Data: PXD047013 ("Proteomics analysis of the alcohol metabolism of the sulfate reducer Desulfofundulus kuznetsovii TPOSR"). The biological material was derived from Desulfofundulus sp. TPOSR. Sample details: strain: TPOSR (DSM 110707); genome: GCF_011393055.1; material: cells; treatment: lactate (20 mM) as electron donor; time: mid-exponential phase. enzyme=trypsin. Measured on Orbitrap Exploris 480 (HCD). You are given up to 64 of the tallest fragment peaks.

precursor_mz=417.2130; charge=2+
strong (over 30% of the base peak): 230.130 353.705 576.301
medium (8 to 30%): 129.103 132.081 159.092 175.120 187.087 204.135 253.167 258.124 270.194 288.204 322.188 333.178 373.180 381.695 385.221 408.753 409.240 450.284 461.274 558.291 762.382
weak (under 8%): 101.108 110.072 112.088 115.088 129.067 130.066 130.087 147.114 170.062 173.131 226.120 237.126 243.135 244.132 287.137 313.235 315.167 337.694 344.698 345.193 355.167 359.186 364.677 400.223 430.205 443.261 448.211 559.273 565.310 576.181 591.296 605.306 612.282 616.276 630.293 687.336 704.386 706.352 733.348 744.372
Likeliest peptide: AWDKEGK
Match probability: 0.99
Mods: none
Calculated monoisotopic mass: 832.4079 Da
Precursor error: +4.2 ppm
Cleavages seen: 6 of 6
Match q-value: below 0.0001
Observed mass: 832.411 Da
Annotation: 576.301 is y5 | 230.130 is a2 | 129.103 is y1-H2O | 381.695 is y6(2+) | 762.382 is y6 | 373.180 is y6-NH3(2+) | 204.135 is y2 | 461.274 is y4 | 258.124 is b2 | 333.178 is y3 | 558.291 is y5-H2O | 159.092 is Imm-W | 147.114 is y1 | 559.273 is y5-NH3 | 315.167 is y3-H2O | 630.293 is b5 | 244.132 is DK internal | 130.087 is y1-NH3 | 101.108 is Imm-K | 443.261 is y4-H2O | 744.372 is y6-H2O | 612.282 is b5-H2O